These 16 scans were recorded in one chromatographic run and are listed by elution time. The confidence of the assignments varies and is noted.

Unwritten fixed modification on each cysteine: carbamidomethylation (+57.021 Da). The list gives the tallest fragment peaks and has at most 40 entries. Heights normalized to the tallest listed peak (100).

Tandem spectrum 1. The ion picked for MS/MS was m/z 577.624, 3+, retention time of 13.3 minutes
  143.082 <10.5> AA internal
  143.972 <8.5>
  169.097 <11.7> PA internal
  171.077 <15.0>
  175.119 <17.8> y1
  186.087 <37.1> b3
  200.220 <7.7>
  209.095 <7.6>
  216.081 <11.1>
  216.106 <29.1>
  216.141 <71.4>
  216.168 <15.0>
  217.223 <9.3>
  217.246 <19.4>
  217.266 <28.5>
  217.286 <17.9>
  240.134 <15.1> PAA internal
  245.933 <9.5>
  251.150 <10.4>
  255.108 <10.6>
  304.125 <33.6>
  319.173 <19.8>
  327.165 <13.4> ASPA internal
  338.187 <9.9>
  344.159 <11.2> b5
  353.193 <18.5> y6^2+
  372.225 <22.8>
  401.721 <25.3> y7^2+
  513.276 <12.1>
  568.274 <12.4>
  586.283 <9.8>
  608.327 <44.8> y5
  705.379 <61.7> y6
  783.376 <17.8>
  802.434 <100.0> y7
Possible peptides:
1) AGGASPAASSTAPPPAQHR: 0.90
Monoisotopic mass: 1729.8496 Da | Bonds covered: 6 of 18

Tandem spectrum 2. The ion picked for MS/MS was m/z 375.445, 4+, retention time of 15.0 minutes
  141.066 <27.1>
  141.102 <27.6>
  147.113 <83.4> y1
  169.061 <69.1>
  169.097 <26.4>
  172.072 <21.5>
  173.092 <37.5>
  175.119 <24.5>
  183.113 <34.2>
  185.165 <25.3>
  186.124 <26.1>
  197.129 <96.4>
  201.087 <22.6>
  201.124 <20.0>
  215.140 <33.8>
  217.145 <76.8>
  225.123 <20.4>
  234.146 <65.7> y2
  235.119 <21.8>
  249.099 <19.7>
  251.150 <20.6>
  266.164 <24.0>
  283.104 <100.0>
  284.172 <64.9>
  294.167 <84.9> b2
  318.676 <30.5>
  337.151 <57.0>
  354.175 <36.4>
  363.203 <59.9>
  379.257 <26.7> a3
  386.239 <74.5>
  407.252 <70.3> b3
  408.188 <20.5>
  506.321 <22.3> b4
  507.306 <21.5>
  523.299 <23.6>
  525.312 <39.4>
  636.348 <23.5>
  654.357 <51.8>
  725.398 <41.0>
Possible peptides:
1) RHLVLACHYDSK: 0.90
Monoisotopic mass: 1497.7511 Da | Bonds covered: 5 of 11

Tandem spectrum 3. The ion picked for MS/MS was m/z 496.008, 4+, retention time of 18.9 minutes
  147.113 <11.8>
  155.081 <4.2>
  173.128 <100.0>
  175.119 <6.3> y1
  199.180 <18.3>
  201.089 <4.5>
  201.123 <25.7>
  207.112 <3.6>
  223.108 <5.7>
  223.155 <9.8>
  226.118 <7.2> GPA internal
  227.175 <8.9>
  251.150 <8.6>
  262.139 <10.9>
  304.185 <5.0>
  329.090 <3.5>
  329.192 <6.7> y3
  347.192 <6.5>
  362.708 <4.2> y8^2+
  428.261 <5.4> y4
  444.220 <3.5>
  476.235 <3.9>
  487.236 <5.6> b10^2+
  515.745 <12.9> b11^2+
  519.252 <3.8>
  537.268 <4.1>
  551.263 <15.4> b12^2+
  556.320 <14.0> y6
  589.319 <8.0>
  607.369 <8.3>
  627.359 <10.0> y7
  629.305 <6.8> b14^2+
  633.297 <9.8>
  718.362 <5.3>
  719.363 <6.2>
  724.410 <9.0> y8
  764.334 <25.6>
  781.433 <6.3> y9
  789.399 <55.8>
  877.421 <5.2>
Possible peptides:
1) HGNRGEPGPAGAVGPAGAVGPR: 0.90
Monoisotopic mass: 1980.0038 Da | Bonds covered: 10 of 21

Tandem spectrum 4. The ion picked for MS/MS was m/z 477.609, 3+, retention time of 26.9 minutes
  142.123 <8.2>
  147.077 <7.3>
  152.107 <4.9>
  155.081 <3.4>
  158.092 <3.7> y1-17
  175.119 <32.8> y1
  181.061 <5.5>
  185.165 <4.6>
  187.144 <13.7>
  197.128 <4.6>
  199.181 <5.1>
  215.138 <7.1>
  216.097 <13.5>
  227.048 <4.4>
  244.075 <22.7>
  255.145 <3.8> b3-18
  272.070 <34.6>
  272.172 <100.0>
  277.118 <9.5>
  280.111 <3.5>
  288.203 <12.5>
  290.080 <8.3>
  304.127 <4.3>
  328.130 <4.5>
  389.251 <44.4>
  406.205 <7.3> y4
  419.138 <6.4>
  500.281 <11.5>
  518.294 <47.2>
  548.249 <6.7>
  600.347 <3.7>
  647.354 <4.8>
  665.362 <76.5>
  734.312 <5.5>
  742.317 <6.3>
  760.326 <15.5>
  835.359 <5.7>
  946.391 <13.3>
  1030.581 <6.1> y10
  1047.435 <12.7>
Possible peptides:
1) KSGKPGPFLLSGSR: 0.60
2) something else: 0.40

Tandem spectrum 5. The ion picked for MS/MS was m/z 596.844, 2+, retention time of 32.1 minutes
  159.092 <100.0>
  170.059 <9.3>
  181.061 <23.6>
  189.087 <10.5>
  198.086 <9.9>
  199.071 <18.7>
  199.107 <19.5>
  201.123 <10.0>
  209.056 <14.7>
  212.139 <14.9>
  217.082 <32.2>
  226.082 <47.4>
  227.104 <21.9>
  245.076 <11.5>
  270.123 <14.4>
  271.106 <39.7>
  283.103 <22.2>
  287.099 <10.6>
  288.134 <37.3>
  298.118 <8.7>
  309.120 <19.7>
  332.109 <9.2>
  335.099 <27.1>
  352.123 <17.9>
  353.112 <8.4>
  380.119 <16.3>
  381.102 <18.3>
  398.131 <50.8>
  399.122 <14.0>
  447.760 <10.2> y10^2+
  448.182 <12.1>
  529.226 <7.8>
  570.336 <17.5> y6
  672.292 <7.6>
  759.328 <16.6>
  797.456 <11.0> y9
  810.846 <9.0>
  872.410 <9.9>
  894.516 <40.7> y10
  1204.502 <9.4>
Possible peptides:
1) IGQPGAVGPAGIR: 0.90
Monoisotopic mass: 1191.6724 Da | Bonds covered: 3 of 12

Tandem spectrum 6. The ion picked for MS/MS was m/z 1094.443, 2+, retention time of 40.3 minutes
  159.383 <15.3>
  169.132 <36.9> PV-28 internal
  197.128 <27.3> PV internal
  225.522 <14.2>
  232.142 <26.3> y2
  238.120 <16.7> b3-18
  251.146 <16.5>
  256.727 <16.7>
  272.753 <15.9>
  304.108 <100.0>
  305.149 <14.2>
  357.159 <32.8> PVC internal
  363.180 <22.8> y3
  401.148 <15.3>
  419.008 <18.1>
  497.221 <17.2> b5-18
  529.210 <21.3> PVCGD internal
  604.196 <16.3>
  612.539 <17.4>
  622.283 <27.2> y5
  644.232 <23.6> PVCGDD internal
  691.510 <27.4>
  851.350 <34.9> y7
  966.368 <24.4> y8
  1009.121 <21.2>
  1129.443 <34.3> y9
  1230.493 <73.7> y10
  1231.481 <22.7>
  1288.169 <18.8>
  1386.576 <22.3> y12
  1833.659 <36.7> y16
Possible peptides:
1) GTPVCGDDGVTYDNDCVMGR: 0.90
Monoisotopic mass: 2186.8667 Da | Bonds covered: 9 of 19

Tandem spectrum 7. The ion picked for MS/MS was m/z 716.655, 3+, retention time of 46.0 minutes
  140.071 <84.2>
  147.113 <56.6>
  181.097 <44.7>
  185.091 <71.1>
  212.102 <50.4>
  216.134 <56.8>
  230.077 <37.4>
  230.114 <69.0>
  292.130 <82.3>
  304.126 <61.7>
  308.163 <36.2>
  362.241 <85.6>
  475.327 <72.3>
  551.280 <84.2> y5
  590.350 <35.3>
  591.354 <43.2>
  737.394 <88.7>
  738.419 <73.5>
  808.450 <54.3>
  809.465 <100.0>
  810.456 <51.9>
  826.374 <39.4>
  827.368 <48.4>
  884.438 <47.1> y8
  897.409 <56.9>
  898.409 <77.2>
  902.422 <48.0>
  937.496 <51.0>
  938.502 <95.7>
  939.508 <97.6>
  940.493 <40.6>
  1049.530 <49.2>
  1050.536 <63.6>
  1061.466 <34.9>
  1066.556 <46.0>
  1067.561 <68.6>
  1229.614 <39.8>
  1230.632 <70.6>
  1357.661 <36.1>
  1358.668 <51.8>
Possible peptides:
1) IHSLCYNDCTFSVSTSTR: 0.60
2) something else: 0.40

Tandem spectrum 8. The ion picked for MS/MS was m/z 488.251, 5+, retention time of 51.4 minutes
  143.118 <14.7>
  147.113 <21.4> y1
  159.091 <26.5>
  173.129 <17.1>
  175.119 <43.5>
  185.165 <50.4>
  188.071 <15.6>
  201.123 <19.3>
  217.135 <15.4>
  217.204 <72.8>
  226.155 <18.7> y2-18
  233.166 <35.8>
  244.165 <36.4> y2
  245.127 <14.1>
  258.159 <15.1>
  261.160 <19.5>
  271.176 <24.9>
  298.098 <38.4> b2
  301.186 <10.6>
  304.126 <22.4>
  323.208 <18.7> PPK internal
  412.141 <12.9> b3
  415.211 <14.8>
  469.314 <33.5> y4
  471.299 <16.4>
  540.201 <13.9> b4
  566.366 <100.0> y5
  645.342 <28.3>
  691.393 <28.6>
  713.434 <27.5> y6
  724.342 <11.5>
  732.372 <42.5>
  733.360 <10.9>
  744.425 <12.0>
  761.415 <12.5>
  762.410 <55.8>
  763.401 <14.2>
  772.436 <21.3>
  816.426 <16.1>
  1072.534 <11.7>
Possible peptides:
1) CHNQPCVREPSVFIFPPKPK: 0.90
Monoisotopic mass: 2436.2195 Da | Bonds covered: 8 of 19

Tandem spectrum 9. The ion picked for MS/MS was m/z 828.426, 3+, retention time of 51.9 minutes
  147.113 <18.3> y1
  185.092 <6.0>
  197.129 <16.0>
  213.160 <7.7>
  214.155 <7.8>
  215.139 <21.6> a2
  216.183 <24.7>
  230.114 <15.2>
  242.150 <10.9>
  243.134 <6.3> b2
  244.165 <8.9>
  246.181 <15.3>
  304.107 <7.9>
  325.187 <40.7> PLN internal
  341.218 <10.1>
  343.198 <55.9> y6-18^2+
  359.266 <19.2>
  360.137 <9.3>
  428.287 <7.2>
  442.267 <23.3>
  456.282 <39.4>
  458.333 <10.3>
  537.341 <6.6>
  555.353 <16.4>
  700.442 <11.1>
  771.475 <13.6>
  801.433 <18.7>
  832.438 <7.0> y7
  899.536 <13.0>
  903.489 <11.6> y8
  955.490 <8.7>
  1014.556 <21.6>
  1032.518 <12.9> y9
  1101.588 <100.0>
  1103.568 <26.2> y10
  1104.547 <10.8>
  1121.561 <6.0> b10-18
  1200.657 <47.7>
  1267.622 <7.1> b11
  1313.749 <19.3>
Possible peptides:
1) ELSAERPLNEQIAEAEADEIKK: 0.90
Monoisotopic mass: 2482.2551 Da | Bonds covered: 7 of 21
Further peaks fit a co-eluting peptide: ITQLVSDQANQVLVK/2 at m/z 828.47, with y2 = 246.181, y3 = 359.266, b4 = 456.282, y4 = 458.333, b5 = 555.353, y7 = 771.475, y8 = 899.536, y9 = 1014.556, y10 = 1101.588, y11 = 1200.657, y12 = 1313.749

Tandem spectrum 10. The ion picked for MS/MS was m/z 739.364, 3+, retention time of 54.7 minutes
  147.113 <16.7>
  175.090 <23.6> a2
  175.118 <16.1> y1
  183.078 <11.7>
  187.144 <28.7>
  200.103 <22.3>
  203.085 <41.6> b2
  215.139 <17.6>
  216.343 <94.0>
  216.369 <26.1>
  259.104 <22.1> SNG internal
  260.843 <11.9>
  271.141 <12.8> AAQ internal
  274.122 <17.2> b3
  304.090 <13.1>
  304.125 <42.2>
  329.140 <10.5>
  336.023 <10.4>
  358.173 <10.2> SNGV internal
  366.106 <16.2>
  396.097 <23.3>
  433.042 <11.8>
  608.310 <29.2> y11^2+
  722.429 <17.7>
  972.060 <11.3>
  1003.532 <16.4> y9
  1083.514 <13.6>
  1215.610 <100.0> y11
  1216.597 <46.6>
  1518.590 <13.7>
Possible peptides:
1) MAAQELSNGVPDSGHLYASIR: 0.90
Monoisotopic mass: 2215.0692 Da | Bonds covered: 5 of 20

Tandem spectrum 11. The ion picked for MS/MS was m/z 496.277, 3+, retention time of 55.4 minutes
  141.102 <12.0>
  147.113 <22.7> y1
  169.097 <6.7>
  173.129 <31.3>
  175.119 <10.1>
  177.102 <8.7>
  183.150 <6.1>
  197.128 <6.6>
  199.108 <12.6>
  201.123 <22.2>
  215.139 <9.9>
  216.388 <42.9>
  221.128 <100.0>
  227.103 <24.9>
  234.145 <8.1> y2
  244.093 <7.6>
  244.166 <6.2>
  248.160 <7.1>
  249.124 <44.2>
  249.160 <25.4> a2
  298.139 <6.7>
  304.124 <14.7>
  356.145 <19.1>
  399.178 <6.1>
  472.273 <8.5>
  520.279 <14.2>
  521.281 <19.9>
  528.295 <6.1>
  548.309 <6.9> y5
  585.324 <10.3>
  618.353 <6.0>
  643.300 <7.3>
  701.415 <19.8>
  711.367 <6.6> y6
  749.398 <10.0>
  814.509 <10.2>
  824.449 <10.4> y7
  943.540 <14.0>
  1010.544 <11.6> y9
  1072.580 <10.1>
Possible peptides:
1) LYSLSVLYKGESK: 0.90
Monoisotopic mass: 1485.8079 Da | Bonds covered: 6 of 12

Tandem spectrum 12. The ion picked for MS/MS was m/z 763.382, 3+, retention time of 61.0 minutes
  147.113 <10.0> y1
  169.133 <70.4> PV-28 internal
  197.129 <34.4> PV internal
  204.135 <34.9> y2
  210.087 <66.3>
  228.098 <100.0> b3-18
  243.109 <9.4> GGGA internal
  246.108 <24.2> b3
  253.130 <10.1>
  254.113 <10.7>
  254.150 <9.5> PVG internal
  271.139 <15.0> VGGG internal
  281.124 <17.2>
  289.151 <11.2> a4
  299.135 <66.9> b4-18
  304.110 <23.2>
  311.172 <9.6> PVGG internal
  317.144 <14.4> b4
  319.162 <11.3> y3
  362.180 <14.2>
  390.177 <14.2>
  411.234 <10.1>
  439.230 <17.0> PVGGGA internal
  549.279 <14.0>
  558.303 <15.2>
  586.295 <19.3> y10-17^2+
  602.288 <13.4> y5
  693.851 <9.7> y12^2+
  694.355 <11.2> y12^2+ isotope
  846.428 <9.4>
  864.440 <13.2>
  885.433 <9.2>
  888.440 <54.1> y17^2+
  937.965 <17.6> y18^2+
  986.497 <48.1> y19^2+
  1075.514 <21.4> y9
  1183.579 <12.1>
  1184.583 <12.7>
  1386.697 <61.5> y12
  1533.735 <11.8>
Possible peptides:
1) GSTAPVGGGAFPTISTREPWDGK: 0.90
Monoisotopic mass: 2287.1233 Da | Bonds covered: 10 of 22

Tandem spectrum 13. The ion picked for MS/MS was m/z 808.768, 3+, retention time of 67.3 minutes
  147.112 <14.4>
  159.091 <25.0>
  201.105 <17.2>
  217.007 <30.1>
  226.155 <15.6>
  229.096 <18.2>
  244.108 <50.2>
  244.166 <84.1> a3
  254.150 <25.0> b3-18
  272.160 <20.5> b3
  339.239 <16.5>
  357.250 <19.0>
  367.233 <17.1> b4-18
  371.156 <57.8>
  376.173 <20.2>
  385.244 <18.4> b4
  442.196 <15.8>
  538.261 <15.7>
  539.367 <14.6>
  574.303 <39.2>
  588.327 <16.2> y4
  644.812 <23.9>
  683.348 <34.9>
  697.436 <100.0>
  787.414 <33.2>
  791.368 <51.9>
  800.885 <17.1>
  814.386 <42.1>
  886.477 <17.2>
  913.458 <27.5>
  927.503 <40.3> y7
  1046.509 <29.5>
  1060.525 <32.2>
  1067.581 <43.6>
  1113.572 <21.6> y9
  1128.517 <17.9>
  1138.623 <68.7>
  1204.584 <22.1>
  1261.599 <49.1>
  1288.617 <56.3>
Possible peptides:
1) IGTILIQTNQQTGEPELHYLR: 0.90
Monoisotopic mass: 2423.2809 Da | Bonds covered: 5 of 20
Further peaks fit a co-eluting peptide: WGLGGTCVNVGCIPK/2 at m/z 809.40, with y1 = 147.112, b2 = 244.108, y3 = 357.250, y5 = 574.303, y7 = 787.414, y8 = 886.477, y9 = 1046.509, y11 = 1204.584, y12 = 1261.599

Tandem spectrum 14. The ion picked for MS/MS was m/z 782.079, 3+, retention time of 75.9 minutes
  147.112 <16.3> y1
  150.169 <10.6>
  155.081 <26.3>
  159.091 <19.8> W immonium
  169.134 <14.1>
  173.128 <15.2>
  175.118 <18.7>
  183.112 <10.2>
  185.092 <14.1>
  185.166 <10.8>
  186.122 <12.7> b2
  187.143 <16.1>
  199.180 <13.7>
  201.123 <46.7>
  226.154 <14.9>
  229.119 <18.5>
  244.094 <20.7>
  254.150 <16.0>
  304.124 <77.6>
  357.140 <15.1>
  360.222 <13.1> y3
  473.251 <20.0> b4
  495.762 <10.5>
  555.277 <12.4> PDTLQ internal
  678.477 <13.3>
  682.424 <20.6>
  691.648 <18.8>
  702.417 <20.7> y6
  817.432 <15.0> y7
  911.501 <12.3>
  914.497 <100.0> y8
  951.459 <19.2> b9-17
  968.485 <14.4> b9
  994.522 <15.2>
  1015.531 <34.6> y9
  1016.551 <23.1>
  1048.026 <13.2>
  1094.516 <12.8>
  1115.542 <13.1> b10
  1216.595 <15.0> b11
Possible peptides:
1) GKWTPSPVDFTITPDTLQNVK: 0.99
Monoisotopic mass: 2343.2111 Da | Bonds covered: 11 of 20

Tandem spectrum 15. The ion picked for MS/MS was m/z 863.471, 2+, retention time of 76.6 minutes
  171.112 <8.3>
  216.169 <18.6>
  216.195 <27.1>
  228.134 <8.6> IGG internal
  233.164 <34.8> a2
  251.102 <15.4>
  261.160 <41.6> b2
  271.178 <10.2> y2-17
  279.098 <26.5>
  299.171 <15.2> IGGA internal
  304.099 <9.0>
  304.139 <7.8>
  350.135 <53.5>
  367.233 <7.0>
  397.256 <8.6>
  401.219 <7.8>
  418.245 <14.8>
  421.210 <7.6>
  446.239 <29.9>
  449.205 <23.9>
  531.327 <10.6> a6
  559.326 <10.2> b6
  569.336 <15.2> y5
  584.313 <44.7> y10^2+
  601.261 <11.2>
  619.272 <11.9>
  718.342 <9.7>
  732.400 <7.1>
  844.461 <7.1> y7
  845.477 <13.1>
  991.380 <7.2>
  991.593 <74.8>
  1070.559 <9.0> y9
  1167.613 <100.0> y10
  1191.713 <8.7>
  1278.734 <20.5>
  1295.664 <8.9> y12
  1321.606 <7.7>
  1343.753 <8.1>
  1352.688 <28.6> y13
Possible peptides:
1) LFIGGAPPEFQPSPLR: 0.90
Monoisotopic mass: 1724.9250 Da | Bonds covered: 7 of 15

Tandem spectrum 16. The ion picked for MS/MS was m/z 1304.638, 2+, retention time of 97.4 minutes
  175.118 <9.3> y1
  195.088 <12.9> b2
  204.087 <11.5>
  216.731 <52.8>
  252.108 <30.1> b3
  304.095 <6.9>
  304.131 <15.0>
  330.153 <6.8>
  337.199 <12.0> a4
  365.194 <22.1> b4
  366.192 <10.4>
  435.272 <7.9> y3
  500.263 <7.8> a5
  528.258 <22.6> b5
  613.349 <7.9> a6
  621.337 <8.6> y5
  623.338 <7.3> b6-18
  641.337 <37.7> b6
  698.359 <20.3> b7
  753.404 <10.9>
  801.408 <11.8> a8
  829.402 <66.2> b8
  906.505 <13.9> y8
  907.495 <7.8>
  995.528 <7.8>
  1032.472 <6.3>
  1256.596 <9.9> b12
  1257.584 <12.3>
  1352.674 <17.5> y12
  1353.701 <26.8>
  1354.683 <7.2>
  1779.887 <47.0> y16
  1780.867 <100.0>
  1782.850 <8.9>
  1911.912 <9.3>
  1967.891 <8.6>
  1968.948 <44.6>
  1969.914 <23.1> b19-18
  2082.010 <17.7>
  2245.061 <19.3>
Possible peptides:
1) GHGIYLGMPGCLPAYDTLAGEFIR: 0.99
Monoisotopic mass: 2607.2614 Da | Bonds covered: 12 of 23

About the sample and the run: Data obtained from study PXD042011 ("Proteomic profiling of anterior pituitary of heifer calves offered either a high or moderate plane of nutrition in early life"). Source species: Bos taurus. Proteolysis: trypsin. Fragment spectra were generated by HCD and measured on Q Exactive HF.